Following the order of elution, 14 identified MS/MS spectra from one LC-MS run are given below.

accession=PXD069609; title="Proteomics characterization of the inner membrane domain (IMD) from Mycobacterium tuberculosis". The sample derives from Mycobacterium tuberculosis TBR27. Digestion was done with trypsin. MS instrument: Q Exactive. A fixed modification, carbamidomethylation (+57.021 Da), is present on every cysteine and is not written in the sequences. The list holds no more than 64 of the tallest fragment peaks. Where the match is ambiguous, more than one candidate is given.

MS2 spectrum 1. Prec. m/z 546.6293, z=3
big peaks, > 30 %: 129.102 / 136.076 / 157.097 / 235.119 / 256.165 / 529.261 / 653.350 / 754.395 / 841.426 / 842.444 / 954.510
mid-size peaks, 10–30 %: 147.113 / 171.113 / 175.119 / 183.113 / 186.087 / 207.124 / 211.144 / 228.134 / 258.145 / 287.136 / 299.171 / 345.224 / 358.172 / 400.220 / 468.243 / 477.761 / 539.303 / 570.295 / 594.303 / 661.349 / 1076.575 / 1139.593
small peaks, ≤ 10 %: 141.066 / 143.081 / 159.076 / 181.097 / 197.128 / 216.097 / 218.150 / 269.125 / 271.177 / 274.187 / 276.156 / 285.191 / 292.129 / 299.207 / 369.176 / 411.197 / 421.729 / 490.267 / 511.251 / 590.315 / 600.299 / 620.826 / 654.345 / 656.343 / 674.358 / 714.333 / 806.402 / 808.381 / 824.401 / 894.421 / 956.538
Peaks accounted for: 175.119 -> y1, 274.187 -> y2, 345.224 -> y3, 539.303 -> y5, 653.350 -> y6, 754.395 -> y7, 841.426 -> y8, 954.510 -> y9, 477.761 -> y9^2, 1139.593 -> y12, 570.295 -> y12^2, 620.826 -> y13^2, 656.343 -> y14^2, 157.097 -> b2, 256.165 -> b3, 824.401 -> y8-17, 129.102 -> a2, 141.066 -> int TG-18, 143.081 -> int AA, 159.076 -> int TG, 171.113 -> int VA, 186.087 -> int GGA, 216.097 -> int TN, 228.134 -> int GVA, 287.136 -> int ATGG, 299.171 -> int GVAA, 654.345 -> y6+i
Suggested sequence: VGVAATGGALSTNGHAVR, near certain, 99%
Mods: none; Molecular formula: C68H116N24O23; Theoretical neutral mass: 1636.8645 Da; Intensity explained: 53%; Cleavages seen: 13 of 17; Precursor neutral mass: 1636.866 Da
Further peaks fit a co-eluting peptide: KGVEDAGGTYQPHPAEAVVEK (4+, m/z 546.27): 147.113 -> y1, 276.156 -> y2, 285.191 -> b3, 529.261 -> b5, 600.299 -> b6, 714.333 -> b8, 1076.575 -> y10

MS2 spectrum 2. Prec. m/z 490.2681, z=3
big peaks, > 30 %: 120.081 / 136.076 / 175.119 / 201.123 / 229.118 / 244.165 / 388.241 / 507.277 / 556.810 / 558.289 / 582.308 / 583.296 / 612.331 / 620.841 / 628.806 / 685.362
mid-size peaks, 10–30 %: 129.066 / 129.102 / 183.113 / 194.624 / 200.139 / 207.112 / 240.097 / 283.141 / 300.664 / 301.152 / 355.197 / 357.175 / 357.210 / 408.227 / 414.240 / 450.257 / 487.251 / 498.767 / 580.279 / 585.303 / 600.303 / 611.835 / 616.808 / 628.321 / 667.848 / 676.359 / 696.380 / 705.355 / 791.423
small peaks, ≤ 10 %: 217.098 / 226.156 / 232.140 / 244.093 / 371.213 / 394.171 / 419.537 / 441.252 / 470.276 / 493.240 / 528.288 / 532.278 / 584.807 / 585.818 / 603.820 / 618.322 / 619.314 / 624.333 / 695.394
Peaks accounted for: 175.119 -> y1, 388.241 -> y3, 194.624 -> y3^2, 300.664 -> y5^2, 357.210 -> y6^2, 450.257 -> y8^2, 507.277 -> y9^2, 556.810 -> y10^2, 620.841 -> y11^2, 685.362 -> y12^2, 229.118 -> b2, 357.175 -> b3, 371.213 -> y3-17, 582.308 -> y5-18, 583.296 -> y5-17, 695.394 -> y6-18, 696.380 -> y6-17, 441.252 -> y8-18^2, 498.767 -> y9-17^2, 611.835 -> y11-18^2, 612.331 -> y11-17^2, 676.359 -> y12-18^2, 201.123 -> a2, 283.141 -> int VNS-18, 301.152 -> int VNS, 414.240 -> int NSVL
Suggested sequence: VEQVNSVLPDGRR, near certain, 99%
Mods: none; Molecular formula: C61H105N21O21; Theoretical neutral mass: 1467.7794 Da; Intensity explained: 58%; Cleavages seen: 9 of 12; Precursor neutral mass: 1467.782 Da

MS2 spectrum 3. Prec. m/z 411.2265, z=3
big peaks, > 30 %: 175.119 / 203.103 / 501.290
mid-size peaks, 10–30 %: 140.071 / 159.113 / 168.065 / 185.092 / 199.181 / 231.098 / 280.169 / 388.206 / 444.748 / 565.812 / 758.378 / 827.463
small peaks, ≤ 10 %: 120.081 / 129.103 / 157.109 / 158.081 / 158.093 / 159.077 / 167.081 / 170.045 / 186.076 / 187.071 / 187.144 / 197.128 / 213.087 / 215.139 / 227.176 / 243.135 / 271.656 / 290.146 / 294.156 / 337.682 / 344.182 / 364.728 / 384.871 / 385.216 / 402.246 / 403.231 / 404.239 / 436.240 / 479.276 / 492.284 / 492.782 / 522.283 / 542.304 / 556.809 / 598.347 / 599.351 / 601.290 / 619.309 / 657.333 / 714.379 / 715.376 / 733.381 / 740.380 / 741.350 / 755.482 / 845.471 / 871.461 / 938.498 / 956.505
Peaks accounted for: 175.119 -> y1, 290.146 -> y2, 403.231 -> y3, 280.169 -> y4^2, 337.682 -> y5^2, 388.206 -> y6^2, 444.748 -> y7^2, 501.290 -> y8^2, 565.812 -> y9^2, 231.098 -> b2, 344.182 -> b3, 157.109 -> y1-18, 158.093 -> y1-17, 385.216 -> y3-18, 542.304 -> y4-17, 271.656 -> y4-17^2, 657.333 -> y5-17, 758.378 -> y6-17, 871.461 -> y7-17, 436.240 -> y7-17^2, 492.284 -> y8-18^2, 492.782 -> y8-17^2, 556.809 -> y9-18^2, 213.087 -> b2-18, 203.103 -> a2, 187.144 -> int IT-28, 197.128 -> int IT-18, 199.181 -> int LI-28, 215.139 -> int IT, 227.176 -> int LI, 243.135 -> int EL, 404.239 -> y3+i
Suggested sequence: TELITDRIDR, near certain, 99%
Mods: none; Molecular formula: C51H90N16O19; Theoretical neutral mass: 1230.6568 Da; Intensity explained: 75%; Cleavages seen: 9 of 9; Precursor neutral mass: 1230.658 Da

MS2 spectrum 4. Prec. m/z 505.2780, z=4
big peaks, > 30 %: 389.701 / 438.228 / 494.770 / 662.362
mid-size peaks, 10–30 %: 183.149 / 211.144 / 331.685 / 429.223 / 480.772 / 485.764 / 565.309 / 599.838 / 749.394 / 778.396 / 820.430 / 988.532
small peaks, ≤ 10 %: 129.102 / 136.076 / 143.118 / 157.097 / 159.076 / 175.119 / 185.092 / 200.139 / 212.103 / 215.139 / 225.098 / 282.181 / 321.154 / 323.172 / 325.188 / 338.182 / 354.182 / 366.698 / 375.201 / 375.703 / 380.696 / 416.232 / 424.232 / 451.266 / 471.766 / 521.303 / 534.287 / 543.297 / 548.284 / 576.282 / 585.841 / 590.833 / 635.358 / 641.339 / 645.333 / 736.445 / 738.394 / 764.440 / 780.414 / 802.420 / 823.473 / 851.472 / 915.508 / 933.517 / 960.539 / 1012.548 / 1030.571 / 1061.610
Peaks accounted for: 175.119 -> y1, 338.182 -> y2, 451.266 -> y3, 565.309 -> y4, 662.362 -> y5, 331.685 -> y5^2, 749.394 -> y6, 375.201 -> y6^2, 820.430 -> y7, 933.517 -> y8, 1030.571 -> y9, 225.098 -> b2, 354.182 -> b7^2, 778.396 -> b8, 389.701 -> b8^2, 438.228 -> b9^2, 988.532 -> b10, 494.770 -> b10^2, 543.297 -> b11^2, 599.838 -> b12^2, 635.358 -> b13^2, 321.154 -> y2-17, 548.284 -> y4-17, 645.333 -> y5-17, 323.172 -> y5-17^2, 802.420 -> y7-18, 915.508 -> y8-18, 1012.548 -> y9-18, 380.696 -> b8-18^2, 429.223 -> b9-18^2, 485.764 -> b10-18^2, 534.287 -> b11-18^2, 590.833 -> b12-18^2, 960.539 -> a10, 157.097 -> int SP-28, 159.076 -> int SA, 183.149 -> int PI-28, 185.092 -> int SP, 211.144 -> int PI, 212.103 -> int PN, 282.181 -> int API, 325.188 -> int PNI, 136.076 -> imm Y
Suggested sequence: HSASRPAAPIPLASPNIYR, near certain, 99%
Mods: none; Molecular formula: C90H144N28O25; Theoretical neutral mass: 2017.0857 Da; Intensity explained: 87%; Cleavages seen: 13 of 18; Precursor neutral mass: 2017.083 Da

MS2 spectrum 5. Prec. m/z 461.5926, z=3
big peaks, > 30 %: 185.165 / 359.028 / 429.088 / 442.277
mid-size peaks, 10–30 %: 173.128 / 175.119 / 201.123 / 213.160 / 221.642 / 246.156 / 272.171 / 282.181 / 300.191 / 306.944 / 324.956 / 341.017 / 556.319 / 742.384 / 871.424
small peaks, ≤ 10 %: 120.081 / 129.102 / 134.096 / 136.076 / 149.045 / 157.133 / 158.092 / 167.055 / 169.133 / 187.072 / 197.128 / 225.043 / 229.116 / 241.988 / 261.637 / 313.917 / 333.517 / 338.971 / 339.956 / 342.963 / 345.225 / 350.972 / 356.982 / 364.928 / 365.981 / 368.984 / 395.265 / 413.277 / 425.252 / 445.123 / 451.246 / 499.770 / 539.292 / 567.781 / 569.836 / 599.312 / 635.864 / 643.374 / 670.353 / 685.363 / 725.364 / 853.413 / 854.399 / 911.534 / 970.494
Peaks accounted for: 175.119 -> y1, 246.156 -> y2, 345.225 -> y3, 442.277 -> y4, 221.642 -> y4^2, 556.319 -> y5, 685.363 -> y6, 742.384 -> y7, 871.424 -> y8, 970.494 -> y9, 213.160 -> b2, 300.191 -> b3, 413.277 -> b4, 158.092 -> y1-17, 425.252 -> y4-17, 539.292 -> y5-17, 725.364 -> y7-17, 853.413 -> y8-18, 854.399 -> y8-17, 282.181 -> b3-18, 395.265 -> b4-18, 185.165 -> a2
Suggested sequence: IVSLVEGENPVAR, very likely, 90%
Mods: none; Molecular formula: C60H103N17O20; Theoretical neutral mass: 1381.7565 Da; Intensity explained: 40%; Cleavages seen: 11 of 12; Precursor neutral mass: 1381.756 Da

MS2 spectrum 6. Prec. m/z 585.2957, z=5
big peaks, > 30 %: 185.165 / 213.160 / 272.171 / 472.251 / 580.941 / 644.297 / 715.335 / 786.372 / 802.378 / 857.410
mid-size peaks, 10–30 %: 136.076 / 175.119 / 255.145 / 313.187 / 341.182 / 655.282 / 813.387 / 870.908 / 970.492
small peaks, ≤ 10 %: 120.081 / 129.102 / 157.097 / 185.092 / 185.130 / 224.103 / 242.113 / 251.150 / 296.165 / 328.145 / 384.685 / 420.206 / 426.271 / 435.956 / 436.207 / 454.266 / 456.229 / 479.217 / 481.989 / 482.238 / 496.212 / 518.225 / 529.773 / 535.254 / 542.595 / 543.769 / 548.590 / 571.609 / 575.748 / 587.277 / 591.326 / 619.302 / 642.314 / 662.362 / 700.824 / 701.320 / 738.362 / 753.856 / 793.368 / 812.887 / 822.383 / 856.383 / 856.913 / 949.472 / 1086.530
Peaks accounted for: 175.119 -> y1, 272.171 -> y2, 472.251 -> y4, 587.277 -> y5, 644.297 -> y6, 715.335 -> y7, 786.372 -> y8, 857.410 -> y9, 970.492 -> y10, 812.887 -> y16^2, 213.160 -> b2, 454.266 -> b5, 255.145 -> y2-17, 384.685 -> y8-18^2, 420.206 -> y9-18^2, 185.165 -> a2, 426.271 -> a5, 129.102 -> int GV-28, 157.097 -> int GV, 185.092 -> int PS, 185.130 -> int IA, 224.103 -> int PSG-18, 242.113 -> int PSG, 251.150 -> int LH, 341.182 -> int VPSG, 518.225 -> int PGYAE, 591.326 -> int PSGVLH, 655.282 -> int PGYAEH, 136.076 -> imm Y, 813.387 -> y16^2+i
Suggested sequence: LVPSGVLHAATDHPGYAEHIAAAGDAEPR, very likely, 90%
Mods: none; Molecular formula: C128H196N38O41; Theoretical neutral mass: 2921.4420 Da; Intensity explained: 68%; Cleavages seen: 12 of 28; Precursor neutral mass: 2921.442 Da

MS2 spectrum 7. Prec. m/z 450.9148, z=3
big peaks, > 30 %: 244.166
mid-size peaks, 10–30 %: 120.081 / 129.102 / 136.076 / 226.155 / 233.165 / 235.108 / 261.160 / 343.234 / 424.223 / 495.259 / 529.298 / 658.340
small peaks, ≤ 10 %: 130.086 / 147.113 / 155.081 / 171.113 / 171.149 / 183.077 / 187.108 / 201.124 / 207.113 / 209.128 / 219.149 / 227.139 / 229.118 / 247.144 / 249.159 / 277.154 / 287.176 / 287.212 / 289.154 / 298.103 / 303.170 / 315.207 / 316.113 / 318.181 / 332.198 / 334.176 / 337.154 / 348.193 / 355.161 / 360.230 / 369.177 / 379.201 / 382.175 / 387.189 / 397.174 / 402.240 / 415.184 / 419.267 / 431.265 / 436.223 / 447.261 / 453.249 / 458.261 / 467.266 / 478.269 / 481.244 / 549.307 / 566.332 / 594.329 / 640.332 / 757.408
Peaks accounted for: 147.113 -> y1, 244.166 -> y2, 343.234 -> y3, 458.261 -> y4, 529.298 -> y5, 658.340 -> y6, 757.408 -> y7, 261.160 -> b2, 424.223 -> b3, 495.259 -> b4, 594.329 -> b5, 129.102 -> y1-18, 130.086 -> y1-17, 226.155 -> y2-18, 227.139 -> y2-17, 640.332 -> y6-18, 233.165 -> a2, 467.266 -> a4, 566.332 -> a5, 171.113 -> int AV, 201.124 -> int VE-28, 207.113 -> int YA-28, 229.118 -> int VE, 235.108 -> int YA, 249.159 -> int LY-28, 277.154 -> int LY, 298.103 -> int EAD-18, 316.113 -> int EAD, 334.176 -> int YAV, 348.193 -> int LYA, 415.184 -> int VEAD, 447.261 -> int LYAV, 120.081 -> imm F, 136.076 -> imm Y
Suggested sequence: FLYAVVEADVPK, near certain, 99%
Mods: none; Molecular formula: C65H99N13O18; Theoretical neutral mass: 1349.7231 Da; Intensity explained: 81%; Cleavages seen: 10 of 11; Precursor neutral mass: 1349.723 Da

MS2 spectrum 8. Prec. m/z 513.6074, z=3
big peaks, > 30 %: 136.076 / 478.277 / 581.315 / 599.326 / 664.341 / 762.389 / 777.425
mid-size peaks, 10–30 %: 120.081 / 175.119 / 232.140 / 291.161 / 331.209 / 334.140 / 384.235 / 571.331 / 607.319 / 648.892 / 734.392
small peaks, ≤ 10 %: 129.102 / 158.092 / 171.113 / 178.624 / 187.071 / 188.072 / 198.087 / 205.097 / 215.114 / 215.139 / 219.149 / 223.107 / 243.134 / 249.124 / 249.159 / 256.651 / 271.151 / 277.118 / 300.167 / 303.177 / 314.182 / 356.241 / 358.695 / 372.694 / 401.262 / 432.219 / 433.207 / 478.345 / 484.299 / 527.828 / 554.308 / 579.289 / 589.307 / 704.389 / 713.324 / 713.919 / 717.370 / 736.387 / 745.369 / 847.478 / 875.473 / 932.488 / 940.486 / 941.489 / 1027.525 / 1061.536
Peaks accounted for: 175.119 -> y1, 232.140 -> y2, 331.209 -> y3, 478.277 -> y4, 607.319 -> y5, 664.341 -> y6, 777.425 -> y7, 940.486 -> y8, 1027.525 -> y9, 271.151 -> b3, 384.235 -> b4, 256.651 -> b5^2, 599.326 -> b6, 300.167 -> b6^2, 762.389 -> b7, 875.473 -> b8, 932.488 -> b9, 1061.536 -> b10, 158.092 -> y1-17, 215.114 -> y2-17, 314.182 -> y3-17, 589.307 -> y5-18, 581.315 -> b6-18, 291.161 -> b6-18^2, 745.369 -> b7-17, 372.694 -> b7-18^2, 356.241 -> a4, 571.331 -> a6, 734.392 -> a7, 847.478 -> a8, 171.113 -> int GI, 187.071 -> int GE, 249.124 -> int EF-28, 277.118 -> int EF, 334.140 -> int GEF, 433.207 -> int GEFV, 120.081 -> imm F, 188.072 -> int GE+i, 941.489 -> y8+i
Suggested sequence: RGGIQSYLGEFVGR, near certain, 99%
Mods: none; Molecular formula: C68H107N21O20; Theoretical neutral mass: 1537.8001 Da; Intensity explained: 77%; Cleavages seen: 11 of 13; Precursor neutral mass: 1537.800 Da

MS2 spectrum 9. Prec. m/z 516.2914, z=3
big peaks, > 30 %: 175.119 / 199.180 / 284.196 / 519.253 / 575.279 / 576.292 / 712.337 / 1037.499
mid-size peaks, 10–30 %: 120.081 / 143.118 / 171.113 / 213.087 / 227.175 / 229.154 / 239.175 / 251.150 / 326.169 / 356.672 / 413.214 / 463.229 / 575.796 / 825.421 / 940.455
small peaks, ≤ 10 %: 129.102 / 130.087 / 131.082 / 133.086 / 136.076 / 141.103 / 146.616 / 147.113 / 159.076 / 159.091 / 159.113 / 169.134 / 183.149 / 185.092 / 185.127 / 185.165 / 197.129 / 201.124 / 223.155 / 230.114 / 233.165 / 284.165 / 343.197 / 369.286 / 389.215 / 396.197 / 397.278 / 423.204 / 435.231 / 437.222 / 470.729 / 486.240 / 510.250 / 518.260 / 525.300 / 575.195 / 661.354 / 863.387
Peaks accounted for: 175.119 -> y1, 389.215 -> y3, 518.260 -> y4, 575.279 -> y5, 712.337 -> y6, 356.672 -> y6^2, 825.421 -> y7, 413.214 -> y7^2, 940.455 -> y8, 470.729 -> y8^2, 1037.499 -> y9, 519.253 -> y9^2, 575.796 -> y10^2, 227.175 -> b2, 284.196 -> b3, 397.278 -> b4, 510.250 -> y9-18^2, 199.180 -> a2, 369.286 -> a4, 143.118 -> int LG-28, 171.113 -> int LG, 185.092 -> int PD-28, 213.087 -> int PD, 223.155 -> int LH-28, 251.150 -> int LH, 326.169 -> int LPD, 423.204 -> int DLHG, 463.229 -> int PDLH, 576.292 -> y5+i
Suggested sequence: ILGLLPDLHGEVDR, near certain, 99%
Mods: none; Molecular formula: C69H115N19O21; Theoretical neutral mass: 1545.8515 Da; Intensity explained: 85%; Cleavages seen: 11 of 13; Precursor neutral mass: 1545.852 Da

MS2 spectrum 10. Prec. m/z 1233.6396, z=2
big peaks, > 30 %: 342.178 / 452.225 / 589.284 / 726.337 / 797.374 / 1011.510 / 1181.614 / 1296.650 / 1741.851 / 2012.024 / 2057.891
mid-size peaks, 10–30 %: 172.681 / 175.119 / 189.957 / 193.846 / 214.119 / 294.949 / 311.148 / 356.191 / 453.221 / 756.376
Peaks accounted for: 175.119 -> y1, 452.225 -> y4, 589.284 -> y5, 726.337 -> y6, 797.374 -> y7, 1011.510 -> y9, 1181.614 -> y11, 1296.650 -> y12, 2012.024 -> y19, 214.119 -> b2, 342.178 -> b3, 356.191 -> int NQI
Suggested sequence: VNQIGTLTETLDAVTLAHHGGYR, near certain, 99%
Mods: none; Molecular formula: C107H172N32O35; Theoretical neutral mass: 2465.2663 Da; Intensity explained: 75%; Cleavages seen: 11 of 22; Precursor neutral mass: 2465.265 Da

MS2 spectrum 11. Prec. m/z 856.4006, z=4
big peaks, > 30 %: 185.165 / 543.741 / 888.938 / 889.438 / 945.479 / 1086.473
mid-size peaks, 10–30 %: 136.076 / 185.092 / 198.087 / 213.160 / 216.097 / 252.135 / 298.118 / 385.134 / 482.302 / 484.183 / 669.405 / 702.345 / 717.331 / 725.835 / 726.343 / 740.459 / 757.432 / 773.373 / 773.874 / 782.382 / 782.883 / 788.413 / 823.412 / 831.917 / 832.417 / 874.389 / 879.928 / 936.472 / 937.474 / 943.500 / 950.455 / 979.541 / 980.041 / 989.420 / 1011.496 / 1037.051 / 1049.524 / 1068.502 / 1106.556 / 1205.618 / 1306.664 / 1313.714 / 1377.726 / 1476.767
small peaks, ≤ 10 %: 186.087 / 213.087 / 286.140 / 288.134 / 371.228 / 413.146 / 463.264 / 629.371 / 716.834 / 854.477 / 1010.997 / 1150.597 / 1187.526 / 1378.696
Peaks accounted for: 702.345 -> y5, 874.389 -> y7, 989.420 -> y8, 1086.473 -> y9, 543.741 -> y9^2, 1187.526 -> y10, 725.835 -> b13^2, 782.382 -> b14^2, 831.917 -> b15^2, 888.938 -> b16^2, 945.479 -> b17^2, 1010.997 -> b18^2, 298.118 -> b2-18, 413.146 -> b3-18, 484.183 -> b4-18, 716.834 -> b13-18^2, 717.331 -> b13-17^2, 773.373 -> b14-18^2, 773.874 -> b14-17^2, 879.928 -> b16-18^2, 288.134 -> a2, 185.092 -> int PD-28, 185.165 -> int LV-28, 198.087 -> int NT-18, 213.087 -> int PD, 213.160 -> int LV, 216.097 -> int NT, 385.134 -> int PDGD, 136.076 -> imm Y, 726.343 -> b13^2+i, 782.883 -> b14^2+i, 832.417 -> b15^2+i, 889.438 -> b16^2+i, 1011.496 -> b18^2+i
Suggested sequence: EWDALLHADRDGALVNLMNTTPDGDYQTYK, very likely, 90%
Mods: none; Molecular formula: C149H224N40O51S; Theoretical neutral mass: 3421.5885 Da; Intensity explained: 66%; Cleavages seen: 11 of 29; Precursor neutral mass: 3421.573 Da

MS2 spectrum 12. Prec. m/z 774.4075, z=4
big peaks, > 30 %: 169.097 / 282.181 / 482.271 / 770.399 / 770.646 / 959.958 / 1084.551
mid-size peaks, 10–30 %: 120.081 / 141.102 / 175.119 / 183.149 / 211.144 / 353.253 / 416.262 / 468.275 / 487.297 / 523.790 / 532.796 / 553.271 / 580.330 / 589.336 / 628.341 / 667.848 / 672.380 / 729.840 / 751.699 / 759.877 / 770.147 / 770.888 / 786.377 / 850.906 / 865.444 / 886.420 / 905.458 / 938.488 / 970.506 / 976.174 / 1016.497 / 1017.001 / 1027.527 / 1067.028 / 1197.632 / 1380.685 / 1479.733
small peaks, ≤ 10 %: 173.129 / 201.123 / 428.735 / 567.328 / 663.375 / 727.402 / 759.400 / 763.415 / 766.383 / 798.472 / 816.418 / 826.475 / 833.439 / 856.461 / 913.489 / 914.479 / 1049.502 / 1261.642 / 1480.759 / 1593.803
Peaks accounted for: 175.119 -> y1, 416.262 -> y4, 487.297 -> y5, 672.380 -> y7, 759.400 -> y8, 856.461 -> y9, 428.735 -> y9^2, 913.489 -> y10, 970.506 -> y11, 1027.527 -> y12, 1084.551 -> y13, 1197.632 -> y14, 667.848 -> y15^2, 833.439 -> y18^2, 905.458 -> y27^3, 938.488 -> y28^3, 976.174 -> y29^3, 169.097 -> b2, 282.181 -> b3, 141.102 -> a2, 770.147 -> prec-17^4, 173.129 -> int VT-28, 183.149 -> int PL-28, 201.123 -> int VT, 211.144 -> int PL, 120.081 -> imm F, 770.399 -> prec-17^4+i, 770.646 -> prec-17^4+2i, 770.888 -> prec-17^4+3i, 914.479 -> y10+i
Suggested sequence: APLVTVDRVESFDIFAHLGGGGPSGQAGALR, near certain, 99%
Mods: none; Molecular formula: C137H216N40O42; Theoretical neutral mass: 3093.5996 Da; Intensity explained: 55%; Cleavages seen: 16 of 30; Precursor neutral mass: 3093.601 Da

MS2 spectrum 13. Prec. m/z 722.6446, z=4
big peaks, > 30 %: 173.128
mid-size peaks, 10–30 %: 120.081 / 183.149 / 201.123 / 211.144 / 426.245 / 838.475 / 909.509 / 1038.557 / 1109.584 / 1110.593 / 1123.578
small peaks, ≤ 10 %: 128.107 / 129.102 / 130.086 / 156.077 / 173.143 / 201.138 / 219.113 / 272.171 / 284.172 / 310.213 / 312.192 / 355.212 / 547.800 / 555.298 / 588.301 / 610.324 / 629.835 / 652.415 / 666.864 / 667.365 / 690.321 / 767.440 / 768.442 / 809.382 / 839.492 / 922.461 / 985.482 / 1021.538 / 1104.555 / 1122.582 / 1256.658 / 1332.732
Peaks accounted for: 284.172 -> y2, 355.212 -> y3, 426.245 -> y4, 652.415 -> y6, 767.440 -> y7, 838.475 -> y8, 909.509 -> y9, 1038.557 -> y10, 1109.584 -> y11, 555.298 -> y11^2, 1256.658 -> y12, 201.123 -> b2, 1122.582 -> b10, 129.102 -> y1-18, 130.086 -> y1-17, 1021.538 -> y10-17, 1104.555 -> b10-18, 173.128 -> a2, 183.149 -> int PL-28, 211.144 -> int PL, 219.113 -> int FA, 310.213 -> int PLV, 312.192 -> int TPL, 120.081 -> imm F, 839.492 -> y8+i, 1110.593 -> y11+i, 1123.578 -> b10+i
Suggested sequence: SIVNETLHDIVTPLVFAEAADLIAAHK, very likely, 90%
Mods: none; Molecular formula: C131H211N33O40; Theoretical neutral mass: 2886.5491 Da; Intensity explained: 84%; Cleavages seen: 12 of 26; Precursor neutral mass: 2886.549 Da

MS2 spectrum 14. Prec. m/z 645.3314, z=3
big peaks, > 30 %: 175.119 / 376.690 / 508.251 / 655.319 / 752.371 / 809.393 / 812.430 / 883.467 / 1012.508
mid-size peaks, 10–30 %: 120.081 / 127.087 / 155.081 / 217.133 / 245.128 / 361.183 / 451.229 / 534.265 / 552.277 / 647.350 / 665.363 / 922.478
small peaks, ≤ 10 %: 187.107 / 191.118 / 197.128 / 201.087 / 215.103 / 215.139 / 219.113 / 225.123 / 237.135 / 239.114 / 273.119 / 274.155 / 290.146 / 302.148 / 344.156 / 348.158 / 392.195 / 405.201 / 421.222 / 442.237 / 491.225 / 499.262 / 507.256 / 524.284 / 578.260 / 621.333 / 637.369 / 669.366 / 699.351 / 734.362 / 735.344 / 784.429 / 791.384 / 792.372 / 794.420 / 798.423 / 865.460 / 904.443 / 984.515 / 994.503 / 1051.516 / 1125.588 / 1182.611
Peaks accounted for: 175.119 -> y1, 290.146 -> y2, 361.183 -> y3, 508.251 -> y4, 655.319 -> y5, 752.371 -> y6, 376.690 -> y6^2, 809.393 -> y7, 405.201 -> y7^2, 922.478 -> y8, 1051.516 -> y9, 215.103 -> b2, 451.229 -> b4, 552.277 -> b5, 665.363 -> b6, 812.430 -> b7, 883.467 -> b8, 442.237 -> b8^2, 1012.508 -> b9, 1125.588 -> b10, 1182.611 -> b11, 273.119 -> y2-17, 344.156 -> y3-17, 491.225 -> y4-17, 734.362 -> y6-18, 735.344 -> y6-17, 791.384 -> y7-18, 792.372 -> y7-17, 534.265 -> b5-18, 647.350 -> b6-18, 794.420 -> b7-18, 865.460 -> b8-18, 994.503 -> b9-18, 187.107 -> a2, 524.284 -> a5, 637.369 -> a6, 784.429 -> a7, 984.515 -> a9, 127.087 -> int GP-28, 155.081 -> int GP, 191.118 -> int FA-28, 197.128 -> int TL-18, 201.087 -> int AE, 215.139 -> int TL, 217.133 -> int PF-28, 219.113 -> int FA, 237.135 -> int VH, 239.114 -> int HT, 245.128 -> int PF, 302.148 -> int GPF, 348.158 -> int FAE, 392.195 -> int PFF, 499.262 -> int HTLF, 578.260 -> int PFFAD, 120.081 -> imm F
Suggested sequence: DVVHTLFAEIGPFFADR, near certain, 99%
Mods: none; Molecular formula: C91H132N22O25; Theoretical neutral mass: 1932.9734 Da; Intensity explained: 97%; Cleavages seen: 14 of 16; Precursor neutral mass: 1932.972 Da